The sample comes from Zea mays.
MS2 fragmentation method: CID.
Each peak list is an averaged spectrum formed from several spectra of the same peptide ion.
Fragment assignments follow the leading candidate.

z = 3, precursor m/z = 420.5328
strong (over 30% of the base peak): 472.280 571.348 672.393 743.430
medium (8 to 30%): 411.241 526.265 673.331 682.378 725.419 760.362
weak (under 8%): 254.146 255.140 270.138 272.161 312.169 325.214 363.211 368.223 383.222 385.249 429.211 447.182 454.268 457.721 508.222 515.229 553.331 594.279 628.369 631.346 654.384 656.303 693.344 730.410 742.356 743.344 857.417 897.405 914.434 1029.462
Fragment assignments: 312.17 -> y(2) +HR | 411.24 -> y(3) +V | 526.27 -> y(4) +D | 673.33 -> y(5) +F | 760.36 -> y(6) +S | 857.42 -> y(7) +P | 429.21 -> y(7)++ | 914.43 -> y(8) +G | 457.72 -> y(8)++ | 1029.46 -> y(9) +D | 515.23 -> y(9)++ | 656.30 -> y(5)-NH3 | 742.36 -> y(6)-H2O | 897.41 -> y(8)-NH3 | 447.18 -> int PSFD
Potential peptides:
1) VMDGPSFDVHR 0.99
Modified residues: none | Share of listed intensity explained: 24%